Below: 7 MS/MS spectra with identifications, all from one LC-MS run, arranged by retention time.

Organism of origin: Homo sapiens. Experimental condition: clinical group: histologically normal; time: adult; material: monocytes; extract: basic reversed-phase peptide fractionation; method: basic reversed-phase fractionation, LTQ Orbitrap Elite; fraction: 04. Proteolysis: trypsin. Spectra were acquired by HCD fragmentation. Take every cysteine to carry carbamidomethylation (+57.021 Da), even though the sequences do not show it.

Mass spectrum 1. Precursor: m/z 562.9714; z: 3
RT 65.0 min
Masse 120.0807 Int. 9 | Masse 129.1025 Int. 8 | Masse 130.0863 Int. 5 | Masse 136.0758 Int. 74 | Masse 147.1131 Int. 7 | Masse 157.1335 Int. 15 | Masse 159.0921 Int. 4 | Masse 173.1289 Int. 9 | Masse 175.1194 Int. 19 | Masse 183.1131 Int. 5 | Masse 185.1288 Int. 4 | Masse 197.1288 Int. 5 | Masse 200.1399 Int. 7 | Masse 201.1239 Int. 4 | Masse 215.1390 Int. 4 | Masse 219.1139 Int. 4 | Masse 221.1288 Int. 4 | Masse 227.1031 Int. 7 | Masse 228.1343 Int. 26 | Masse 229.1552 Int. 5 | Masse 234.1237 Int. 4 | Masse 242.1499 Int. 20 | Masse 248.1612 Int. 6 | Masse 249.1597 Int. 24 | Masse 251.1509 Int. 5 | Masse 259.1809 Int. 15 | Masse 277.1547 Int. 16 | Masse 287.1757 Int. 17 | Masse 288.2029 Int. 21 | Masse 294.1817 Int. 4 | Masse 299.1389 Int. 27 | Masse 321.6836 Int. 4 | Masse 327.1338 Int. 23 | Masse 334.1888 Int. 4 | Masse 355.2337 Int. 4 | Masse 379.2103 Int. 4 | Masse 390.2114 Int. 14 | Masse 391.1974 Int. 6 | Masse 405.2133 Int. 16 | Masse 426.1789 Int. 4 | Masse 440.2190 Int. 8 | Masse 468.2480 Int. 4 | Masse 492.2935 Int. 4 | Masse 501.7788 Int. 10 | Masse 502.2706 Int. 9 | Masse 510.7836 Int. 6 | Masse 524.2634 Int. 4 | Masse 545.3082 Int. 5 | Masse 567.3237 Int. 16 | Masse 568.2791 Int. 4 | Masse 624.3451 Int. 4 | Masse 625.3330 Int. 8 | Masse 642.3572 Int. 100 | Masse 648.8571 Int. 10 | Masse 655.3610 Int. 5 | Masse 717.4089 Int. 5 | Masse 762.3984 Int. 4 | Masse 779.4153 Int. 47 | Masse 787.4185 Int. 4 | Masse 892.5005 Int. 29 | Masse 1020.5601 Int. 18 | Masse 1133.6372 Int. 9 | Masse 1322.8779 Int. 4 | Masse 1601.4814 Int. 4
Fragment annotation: 175.1194 y1 +R, 288.2029 y2 +L, 545.3082 y4 +QE, 642.3572 y5 +P, 321.6836 y5^2, 779.4153 y6 +H, 390.2114 y6^2, 892.5005 y7 +I, 1020.5601 y8 +Q, 510.7836 y8^2, 1133.6372 y9 +L, 567.3237 y9^2, 648.8571 y10^2 +Y, 228.1343 b2 +[Carbamyl]-AL, 391.1974 b3 +Y, 624.3451 y5-H2O, 625.3330 y5-NH3, 501.7788 y8-H2O^2, 502.2706 y8-NH3^2, 200.1399 a2, 242.1499 internal LQ, 249.1597 internal LY-CO, 251.1509 internal IH, 277.1547 internal LY, 299.1389 internal YY-CO, 327.1338 internal YY, 355.2337 internal LQI, 379.2103 internal QIH, 405.2133 internal YLQ, 440.2190 internal LYY, 468.2480 internal PQEL, 492.2935 internal LQIH, 568.2791 internal YYLQ, 136.0758 immonium Y
Likeliest peptide: [Carbamyl]-ALYYLQIHPQELR
Confidence in the match: secure, 99%
PTMs: carbamylation on the N-terminus
Elemental formula: C78H119N21O21
Mass error: +2.0 ppm
Organism: Homo sapiens

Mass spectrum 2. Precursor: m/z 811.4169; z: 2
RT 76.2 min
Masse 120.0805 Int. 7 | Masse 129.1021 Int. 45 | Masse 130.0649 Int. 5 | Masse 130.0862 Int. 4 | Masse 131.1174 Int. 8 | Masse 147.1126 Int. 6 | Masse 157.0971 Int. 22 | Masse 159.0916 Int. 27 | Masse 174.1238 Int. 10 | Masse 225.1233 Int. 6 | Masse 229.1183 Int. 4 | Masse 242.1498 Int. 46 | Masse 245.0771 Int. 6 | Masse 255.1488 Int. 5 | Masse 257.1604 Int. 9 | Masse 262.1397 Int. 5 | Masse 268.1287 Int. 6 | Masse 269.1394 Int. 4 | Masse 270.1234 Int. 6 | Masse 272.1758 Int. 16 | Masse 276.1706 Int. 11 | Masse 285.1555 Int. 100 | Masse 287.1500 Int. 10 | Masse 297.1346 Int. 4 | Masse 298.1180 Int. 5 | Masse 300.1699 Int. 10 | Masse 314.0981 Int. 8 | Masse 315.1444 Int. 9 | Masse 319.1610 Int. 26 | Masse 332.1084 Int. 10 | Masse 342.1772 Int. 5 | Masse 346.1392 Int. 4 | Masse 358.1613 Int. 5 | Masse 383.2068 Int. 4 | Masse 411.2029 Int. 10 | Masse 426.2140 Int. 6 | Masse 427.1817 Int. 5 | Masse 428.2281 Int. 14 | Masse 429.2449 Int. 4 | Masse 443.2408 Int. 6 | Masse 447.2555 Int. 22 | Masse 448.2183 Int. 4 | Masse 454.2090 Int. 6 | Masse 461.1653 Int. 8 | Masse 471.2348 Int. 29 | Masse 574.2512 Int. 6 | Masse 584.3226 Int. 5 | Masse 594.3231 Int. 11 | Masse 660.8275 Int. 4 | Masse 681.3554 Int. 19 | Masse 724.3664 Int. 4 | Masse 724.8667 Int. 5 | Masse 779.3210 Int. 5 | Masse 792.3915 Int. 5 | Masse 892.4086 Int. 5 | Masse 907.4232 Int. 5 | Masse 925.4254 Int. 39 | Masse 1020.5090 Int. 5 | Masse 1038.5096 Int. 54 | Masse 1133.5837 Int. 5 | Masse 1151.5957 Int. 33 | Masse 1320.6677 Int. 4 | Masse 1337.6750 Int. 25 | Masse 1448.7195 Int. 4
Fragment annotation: 147.1126 y1 +K, 262.1397 y2 +D, 319.1610 y3 +G, 447.2555 y4 +K, 594.3231 y5 +F, 681.3554 y6 +S, 925.4254 y8 +DE, 1038.5096 y9 +L, 1151.5957 y10 +L, 1337.6750 y11 +W, 157.0971 b1 +[Carbamyl]-L, 285.1555 b2 +Q, 471.2348 b3 +W, 584.3226 b4 +L, 130.0862 y1-NH3, 429.2449 y4-H2O, 792.3915 y7-H2O, 907.4232 y8-H2O, 1133.5837 y10-H2O, 660.8275 y11-NH3^2, 724.3664 y12-H2O^2, 268.1287 b2-NH3, 454.2090 b3-NH3, 129.1021 a1, 257.1604 a2, 443.2408 a3, 229.1183 internal LD, 245.0771 internal DE, 272.1758 internal WL-CO, 276.1706 internal FK, 287.1500 internal QW-CO, 300.1699 internal WL, 314.0981 internal DES-H2O, 315.1444 internal QW, 332.1084 internal DES, 358.1613 internal LDE, 428.2281 internal QWL, 448.2183 internal FKGD, 120.0805 immonium F, 159.0916 immonium W, 724.8667 y12-H2O^2 M+1
Likeliest peptide: [Carbamyl]-LQWLLDESFKGDK
Confidence in the match: secure, 99%
PTMs: carbamylation on the N-terminus
Elemental formula: C74H112N18O23
Mass error: +2.8 ppm
Organism: Homo sapiens

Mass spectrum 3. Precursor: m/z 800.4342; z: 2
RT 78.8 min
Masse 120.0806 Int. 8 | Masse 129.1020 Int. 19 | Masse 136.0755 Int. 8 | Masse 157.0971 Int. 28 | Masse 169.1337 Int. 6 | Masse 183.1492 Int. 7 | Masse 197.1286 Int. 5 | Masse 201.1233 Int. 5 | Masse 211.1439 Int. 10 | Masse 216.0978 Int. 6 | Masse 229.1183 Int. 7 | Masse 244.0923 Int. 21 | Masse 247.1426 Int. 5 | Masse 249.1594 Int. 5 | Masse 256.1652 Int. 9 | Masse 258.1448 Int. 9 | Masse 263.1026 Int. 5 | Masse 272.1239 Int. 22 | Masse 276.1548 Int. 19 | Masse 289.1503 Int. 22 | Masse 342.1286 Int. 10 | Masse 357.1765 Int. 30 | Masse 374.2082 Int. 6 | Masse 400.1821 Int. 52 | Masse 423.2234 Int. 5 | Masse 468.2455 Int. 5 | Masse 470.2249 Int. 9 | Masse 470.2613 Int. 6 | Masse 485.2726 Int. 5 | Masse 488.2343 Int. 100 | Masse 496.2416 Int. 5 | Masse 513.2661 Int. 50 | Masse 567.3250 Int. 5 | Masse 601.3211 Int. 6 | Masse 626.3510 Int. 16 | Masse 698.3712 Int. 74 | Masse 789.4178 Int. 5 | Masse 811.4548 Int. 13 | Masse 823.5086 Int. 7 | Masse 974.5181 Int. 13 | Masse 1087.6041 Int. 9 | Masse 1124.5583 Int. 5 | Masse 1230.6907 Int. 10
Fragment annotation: 276.1548 y2 +EK, 488.2343 y4 +PD, 601.3211 y5 +L, 698.3712 y6 +P, 811.4548 y7 +I, 974.5181 y8 +Y, 1087.6041 y9 +I, 157.0971 b1 +[Carbamyl]-L, 272.1239 b2 +D, 400.1821 b3 +Q, 513.2661 b4 +L, 626.3510 b5 +I, 789.4178 b6 +Y, 258.1448 y2-H2O, 470.2249 y4-H2O, 496.2416 b4-NH3, 129.1020 a1, 485.2726 a4, 183.1492 internal IP-CO, 211.1439 internal IP, 216.0978 internal DQ-CO, 244.0923 internal DQ, 342.1286 internal PDE, 357.1765 internal DQL, 374.2082 internal YIP, 423.2234 internal PLPD, 470.2613 internal DQLI, 136.0755 immonium Y
Likeliest peptide: [Carbamyl]-LDQLIYIPLPDEK
Confidence in the match: secure, 99%
PTMs: carbamylation on the N-terminus
Elemental formula: C74H118N16O23
Mass error: -1.1 ppm
Organism: Homo sapiens

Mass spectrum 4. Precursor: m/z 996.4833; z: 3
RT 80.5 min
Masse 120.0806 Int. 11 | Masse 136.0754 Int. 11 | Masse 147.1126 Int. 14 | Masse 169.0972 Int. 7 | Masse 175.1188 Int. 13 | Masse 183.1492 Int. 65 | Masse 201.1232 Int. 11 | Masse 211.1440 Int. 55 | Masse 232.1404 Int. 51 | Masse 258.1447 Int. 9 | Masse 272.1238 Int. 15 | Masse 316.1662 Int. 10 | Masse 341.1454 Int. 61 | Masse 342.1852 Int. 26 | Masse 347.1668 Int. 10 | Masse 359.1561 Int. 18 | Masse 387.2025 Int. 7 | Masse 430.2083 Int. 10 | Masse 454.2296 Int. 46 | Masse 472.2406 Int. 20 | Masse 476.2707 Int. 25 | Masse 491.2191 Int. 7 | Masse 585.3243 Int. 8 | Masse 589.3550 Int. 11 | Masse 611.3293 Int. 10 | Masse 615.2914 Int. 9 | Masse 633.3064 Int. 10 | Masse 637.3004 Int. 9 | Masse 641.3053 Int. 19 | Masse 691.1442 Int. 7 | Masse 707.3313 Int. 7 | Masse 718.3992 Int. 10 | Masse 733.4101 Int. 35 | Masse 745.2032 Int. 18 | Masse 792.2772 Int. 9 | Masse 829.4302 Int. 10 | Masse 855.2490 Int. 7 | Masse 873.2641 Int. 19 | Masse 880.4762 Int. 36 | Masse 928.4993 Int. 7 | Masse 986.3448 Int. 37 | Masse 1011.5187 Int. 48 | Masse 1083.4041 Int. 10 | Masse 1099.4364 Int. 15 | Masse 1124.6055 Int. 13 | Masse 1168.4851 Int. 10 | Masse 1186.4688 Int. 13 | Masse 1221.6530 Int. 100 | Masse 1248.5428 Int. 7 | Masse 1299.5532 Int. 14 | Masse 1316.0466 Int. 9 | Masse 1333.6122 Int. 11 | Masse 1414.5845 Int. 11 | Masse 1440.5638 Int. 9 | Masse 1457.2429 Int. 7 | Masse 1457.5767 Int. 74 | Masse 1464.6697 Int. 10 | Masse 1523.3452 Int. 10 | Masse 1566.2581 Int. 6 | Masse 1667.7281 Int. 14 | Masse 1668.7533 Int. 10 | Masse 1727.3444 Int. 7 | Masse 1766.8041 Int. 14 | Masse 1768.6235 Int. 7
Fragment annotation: 147.1126 y1 +K, 476.2707 y4 +TVE, 589.3550 y5 +L, 733.4101 y7 +GS, 880.4762 y8 +F, 1011.5187 y9 +M, 1124.6055 y10 +L, 1221.6530 y11 +P, 611.3293 y11^2, 272.1238 b2 +[Carbamyl]-DI, 359.1561 b3 +S, 472.2406 b4 +I, 585.3243 b5 +L, 1457.5767 b12, 1667.7281 b14 +PL, 258.1447 y2-H2O, 341.1454 b3-H2O, 454.2296 b4-H2O, 1440.5638 b12-NH3, 183.1492 internal PL-CO, 201.1232 internal IS, 211.1440 internal PL, 342.1852 internal PLM, 633.3064 internal PLMFGS, 120.0806 immonium F
Likeliest peptide: [Carbamyl]-DISILQCHGDCDPLVPLMFGSLTVEK
Confidence in the match: secure, 99%
PTMs: carbamylation on the N-terminus
Elemental formula: C129H207N33O42S3
Mass error: +1.4 ppm
Organism: Homo sapiens

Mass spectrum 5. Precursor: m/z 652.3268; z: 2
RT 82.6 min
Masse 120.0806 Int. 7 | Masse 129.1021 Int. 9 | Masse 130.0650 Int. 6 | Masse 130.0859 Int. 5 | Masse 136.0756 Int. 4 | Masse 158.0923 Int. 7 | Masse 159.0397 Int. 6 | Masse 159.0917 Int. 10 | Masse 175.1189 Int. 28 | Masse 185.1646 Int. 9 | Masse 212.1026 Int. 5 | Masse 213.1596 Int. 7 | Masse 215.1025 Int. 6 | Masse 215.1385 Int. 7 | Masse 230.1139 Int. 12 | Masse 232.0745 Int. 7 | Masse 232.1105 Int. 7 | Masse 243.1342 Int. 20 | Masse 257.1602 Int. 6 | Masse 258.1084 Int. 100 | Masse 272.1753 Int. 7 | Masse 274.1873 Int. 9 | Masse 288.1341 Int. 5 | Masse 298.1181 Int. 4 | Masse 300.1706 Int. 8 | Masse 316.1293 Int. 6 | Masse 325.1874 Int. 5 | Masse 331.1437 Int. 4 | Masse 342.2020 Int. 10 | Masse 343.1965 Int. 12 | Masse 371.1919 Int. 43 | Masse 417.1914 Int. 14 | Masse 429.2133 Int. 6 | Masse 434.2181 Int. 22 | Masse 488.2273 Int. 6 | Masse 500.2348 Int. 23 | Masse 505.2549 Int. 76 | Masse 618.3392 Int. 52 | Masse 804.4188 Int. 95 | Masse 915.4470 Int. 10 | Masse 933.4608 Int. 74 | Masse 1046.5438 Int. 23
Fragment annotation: 175.1189 y1 +R, 274.1873 y2 +V, 434.2181 y3 +C, 505.2549 y4 +A, 618.3392 y5 +I, 804.4188 y6 +W, 933.4608 y7 +E, 1046.5438 y8 +L, 159.0397 b1 +[Carbamyl]-D, 258.1084 b2 +V, 371.1919 b3 +L, 500.2348 b4 +E, 158.0923 y1-NH3, 257.1602 y2-NH3, 417.1914 y3-NH3, 488.2273 y4-NH3, 915.4470 y7-H2O, 230.1139 a2, 343.1965 a3, 185.1646 internal VL-CO, 213.1596 internal VL, 215.1385 internal LE-CO, 232.0745 internal AC, 243.1342 internal LE, 272.1753 internal WI-CO, 288.1341 internal EW-CO, 298.1181 internal EW-H2O, 300.1706 internal WI, 316.1293 internal EW, 331.1437 internal ACV, 342.2020 internal VLE, 429.2133 internal LEW, 159.0917 immonium W
Likeliest peptide: [Carbamyl]-DVLEWIACVR
Confidence in the match: secure, 99%
PTMs: carbamylation on the N-terminus
Elemental formula: C57H90N16O17S
Mass error: -0.0 ppm
Organism: Homo sapiens

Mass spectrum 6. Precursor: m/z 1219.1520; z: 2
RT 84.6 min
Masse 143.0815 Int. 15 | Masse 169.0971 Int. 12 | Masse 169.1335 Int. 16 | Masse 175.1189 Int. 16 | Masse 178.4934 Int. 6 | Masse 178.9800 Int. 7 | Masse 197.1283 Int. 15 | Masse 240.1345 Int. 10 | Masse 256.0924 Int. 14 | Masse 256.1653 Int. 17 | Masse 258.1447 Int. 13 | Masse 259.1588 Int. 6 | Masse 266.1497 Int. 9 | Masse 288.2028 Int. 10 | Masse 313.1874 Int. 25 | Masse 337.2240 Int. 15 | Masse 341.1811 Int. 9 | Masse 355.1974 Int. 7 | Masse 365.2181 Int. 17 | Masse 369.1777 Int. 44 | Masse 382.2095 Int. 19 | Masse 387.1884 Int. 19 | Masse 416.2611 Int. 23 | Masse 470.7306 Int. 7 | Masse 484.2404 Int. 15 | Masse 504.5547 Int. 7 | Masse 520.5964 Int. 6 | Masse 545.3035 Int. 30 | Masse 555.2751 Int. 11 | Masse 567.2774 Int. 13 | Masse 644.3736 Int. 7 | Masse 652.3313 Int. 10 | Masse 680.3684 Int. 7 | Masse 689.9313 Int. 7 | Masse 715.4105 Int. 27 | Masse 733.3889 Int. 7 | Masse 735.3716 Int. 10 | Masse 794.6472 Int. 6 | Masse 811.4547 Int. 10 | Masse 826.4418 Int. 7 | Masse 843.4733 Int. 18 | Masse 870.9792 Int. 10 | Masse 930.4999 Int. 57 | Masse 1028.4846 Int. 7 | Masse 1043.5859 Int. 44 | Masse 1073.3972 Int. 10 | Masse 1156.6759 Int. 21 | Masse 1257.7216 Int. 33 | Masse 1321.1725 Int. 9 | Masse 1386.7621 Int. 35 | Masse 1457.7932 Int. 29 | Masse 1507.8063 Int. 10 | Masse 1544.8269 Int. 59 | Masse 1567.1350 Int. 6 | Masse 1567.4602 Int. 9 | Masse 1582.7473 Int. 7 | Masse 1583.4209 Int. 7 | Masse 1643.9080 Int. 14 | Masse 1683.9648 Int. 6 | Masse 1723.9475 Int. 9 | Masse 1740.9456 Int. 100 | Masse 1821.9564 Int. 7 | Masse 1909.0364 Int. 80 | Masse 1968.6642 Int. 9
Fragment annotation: 175.1189 y1 +R, 288.2028 y2 +L, 416.2611 y3 +Q, 545.3035 y4 +E, 644.3736 y5 +V, 715.4105 y6 +A, 843.4733 y7 +Q, 930.4999 y8 +S, 1043.5859 y9 +L, 1156.6759 y10 +L, 1257.7216 y11 +T, 1386.7621 y12 +E, 1457.7932 y13 +A, 1544.8269 y14 +S, 1643.9080 y15 +V, 1740.9456 y16 +P, 870.9792 y16^2, 1909.0364 y18 +PA, 143.0815 b1 +[Carbamyl]-V, 256.1653 b2 +L, 313.1874 b3 +G, 1507.8063 b15, 826.4418 y7-NH3, 382.2095 b4-H2O, 169.0971 internal PA, 169.1335 internal PV-CO, 197.1283 internal PV, 240.1345 internal LGS-H2O, 258.1447 internal LGS, 266.1497 internal PAP, 355.1974 internal APVS, 365.2181 internal PAPV, 387.1884 internal LGSE, 484.2404 internal PVSAE
Likeliest peptide: [Carbamyl]-VLGSEPAPVSAETLLSQAVEQLR
Confidence in the match: secure, 99%
PTMs: carbamylation on the N-terminus
Elemental formula: C105H177N29O37
Mass error: +1.4 ppm
Organism: Homo sapiens

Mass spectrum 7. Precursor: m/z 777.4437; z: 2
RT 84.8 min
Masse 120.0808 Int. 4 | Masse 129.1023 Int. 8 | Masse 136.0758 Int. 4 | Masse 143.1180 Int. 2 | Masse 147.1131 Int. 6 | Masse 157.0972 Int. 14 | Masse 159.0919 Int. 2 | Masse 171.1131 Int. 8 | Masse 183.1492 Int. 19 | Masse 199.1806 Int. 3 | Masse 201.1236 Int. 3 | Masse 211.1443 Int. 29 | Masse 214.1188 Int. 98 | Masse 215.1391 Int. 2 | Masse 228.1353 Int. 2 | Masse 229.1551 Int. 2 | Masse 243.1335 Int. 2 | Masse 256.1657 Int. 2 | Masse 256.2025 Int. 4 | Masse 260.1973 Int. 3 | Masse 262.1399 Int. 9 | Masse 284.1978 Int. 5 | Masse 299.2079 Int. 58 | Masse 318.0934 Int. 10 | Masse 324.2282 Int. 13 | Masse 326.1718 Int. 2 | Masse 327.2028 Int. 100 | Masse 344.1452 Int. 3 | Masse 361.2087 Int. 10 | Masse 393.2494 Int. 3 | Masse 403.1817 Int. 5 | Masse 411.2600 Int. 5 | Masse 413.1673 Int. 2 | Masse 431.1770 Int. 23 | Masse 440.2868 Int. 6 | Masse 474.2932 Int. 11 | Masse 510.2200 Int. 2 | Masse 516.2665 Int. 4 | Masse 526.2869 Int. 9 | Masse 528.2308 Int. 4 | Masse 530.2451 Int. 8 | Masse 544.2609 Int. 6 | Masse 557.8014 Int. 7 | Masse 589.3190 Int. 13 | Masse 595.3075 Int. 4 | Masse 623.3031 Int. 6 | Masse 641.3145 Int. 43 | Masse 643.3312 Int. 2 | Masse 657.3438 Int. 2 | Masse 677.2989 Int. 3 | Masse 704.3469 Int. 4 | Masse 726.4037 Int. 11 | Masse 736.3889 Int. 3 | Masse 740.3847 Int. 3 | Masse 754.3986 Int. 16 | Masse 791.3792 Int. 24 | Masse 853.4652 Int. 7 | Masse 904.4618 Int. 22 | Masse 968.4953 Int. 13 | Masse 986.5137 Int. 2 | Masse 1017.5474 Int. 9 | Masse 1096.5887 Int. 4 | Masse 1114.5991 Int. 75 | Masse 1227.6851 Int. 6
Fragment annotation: 147.1131 y1 +K, 262.1399 y2 +D, 361.2087 y3 +V, 474.2932 y4 +I, 589.3190 y5 +D, 704.3469 y6 +D, 791.3792 y7 +S, 904.4618 y8 +I, 1017.5474 y9 +L, 1114.5991 y10 +P, 557.8014 y10^2, 1227.6851 y11 +I, 157.0972 b1 +[Carbamyl]-L, 214.1188 b2 +G, 327.2028 b3 +L, 440.2868 b4 +I, 1096.5887 y10-H2O, 129.1023 a1, 299.2079 a3, 143.1180 internal GL-CO, 171.1131 internal GL, 183.1492 internal IP-CO, 201.1236 internal IS, 211.1443 internal IP, 284.1978 internal GLI, 318.0934 internal SDD, 324.2282 internal LIP, 344.1452 internal DDI, 411.2600 internal PLIS, 431.1770 internal ISDD, 526.2869 internal PLISD, 641.3145 internal PLISDD
Likeliest peptide: [Carbamyl]-LGLIPLISDDIVDK
Confidence in the match: secure, 99%
PTMs: carbamylation on the N-terminus
Elemental formula: C70H120N16O23
Mass error: +1.0 ppm
Organism: Homo sapiens